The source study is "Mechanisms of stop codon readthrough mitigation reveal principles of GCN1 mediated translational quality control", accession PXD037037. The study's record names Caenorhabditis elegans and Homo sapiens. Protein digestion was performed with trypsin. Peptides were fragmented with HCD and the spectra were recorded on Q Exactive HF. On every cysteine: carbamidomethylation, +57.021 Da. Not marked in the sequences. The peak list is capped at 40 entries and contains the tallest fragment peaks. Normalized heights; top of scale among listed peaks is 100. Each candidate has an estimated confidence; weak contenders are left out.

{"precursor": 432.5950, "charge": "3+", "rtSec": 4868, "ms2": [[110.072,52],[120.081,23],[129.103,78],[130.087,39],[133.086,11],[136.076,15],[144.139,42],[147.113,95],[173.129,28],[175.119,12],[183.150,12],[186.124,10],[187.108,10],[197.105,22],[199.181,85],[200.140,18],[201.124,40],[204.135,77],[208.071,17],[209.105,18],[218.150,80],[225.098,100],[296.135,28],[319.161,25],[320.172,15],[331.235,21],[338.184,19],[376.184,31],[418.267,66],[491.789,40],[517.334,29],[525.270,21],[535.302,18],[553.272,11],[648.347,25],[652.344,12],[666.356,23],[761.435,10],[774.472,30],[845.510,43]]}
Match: LISHAGSLVSLAK [99%]
Modified residues: none | Calculated mass: 1294.7609 Da | Error: +1.8 ppm | Explained intensity: 74% | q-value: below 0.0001 | Protein match: Nop domain-containing protein (nol-58, O45012) | Precursor neutral mass: 1294.763 Da | Stretches of unproven order: G6-S7
Peak identities: 147.113 -> y1, 218.150 -> y2, 331.235 -> y3, 418.267 -> y4, 517.334 -> y5, 774.472 -> y8, 845.510 -> y9, 491.789 -> y10^2, 535.302 -> y11^2, 666.356 -> b7, 129.103 -> y1-18, 130.087 -> y1-17, 200.140 -> y2-18, 201.124 -> y2-17, 648.347 -> b7-18, 761.435 -> b8-18, 199.181 -> a2, 187.108 -> int(VS), 197.105 -> int(SH-28), 209.105 -> int(HA), 225.098 -> int(SH), 296.135 -> int(SHA), 320.172 -> int(ISH-18), 338.184 -> int(ISH), 110.072 -> H immonium